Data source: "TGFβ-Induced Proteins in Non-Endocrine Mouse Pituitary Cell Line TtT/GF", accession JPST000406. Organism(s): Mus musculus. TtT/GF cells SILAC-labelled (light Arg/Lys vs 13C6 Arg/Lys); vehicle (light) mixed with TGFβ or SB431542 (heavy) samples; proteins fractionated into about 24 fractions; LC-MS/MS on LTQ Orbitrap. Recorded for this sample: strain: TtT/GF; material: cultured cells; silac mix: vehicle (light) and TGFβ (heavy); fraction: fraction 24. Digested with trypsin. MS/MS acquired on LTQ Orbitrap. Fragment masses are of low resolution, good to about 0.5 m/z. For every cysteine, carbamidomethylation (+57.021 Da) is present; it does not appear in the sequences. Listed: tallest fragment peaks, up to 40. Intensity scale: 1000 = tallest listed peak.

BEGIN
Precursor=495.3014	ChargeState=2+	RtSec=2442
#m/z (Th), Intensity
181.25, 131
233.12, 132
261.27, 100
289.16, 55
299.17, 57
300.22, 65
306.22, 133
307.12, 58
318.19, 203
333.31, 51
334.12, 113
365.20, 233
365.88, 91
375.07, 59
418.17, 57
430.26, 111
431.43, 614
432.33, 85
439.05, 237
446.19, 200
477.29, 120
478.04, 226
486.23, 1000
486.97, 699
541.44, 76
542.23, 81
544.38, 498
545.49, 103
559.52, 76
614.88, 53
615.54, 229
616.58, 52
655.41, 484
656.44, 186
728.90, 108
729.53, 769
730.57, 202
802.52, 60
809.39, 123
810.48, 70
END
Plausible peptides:
#1 LFNAIIHR(+6), 99%
PTMs: a heavy SILAC label on R8; Calculated monoisotopic mass: 988.5914 Da; Precursor mass error: -3.1 ppm; Cleavages seen: 7 of 7; Residues whose order the peaks leave open: none
Annotated peaks: 486.23 is prec-H2O^2; 729.53 is y6; 431.43 is y3; 544.38 is y4; 655.41 is b6-NH3; 439.05 is y7^2; 615.54 is y5; 318.19 is y2; 730.57 is y6+i; 446.19 is b4; 656.44 is b6-NH3+i; 233.12 is a2; 181.25 is y1; 809.39 is b7; 545.49 is y4+i; 261.27 is b2; 432.33 is y3+i; 542.23 is b5-NH3; 559.52 is b5; 541.44 is b5-H2O; 810.48 is b7+i; 300.22 is y2-H2O; 375.07 is b3; 616.58 is y5+i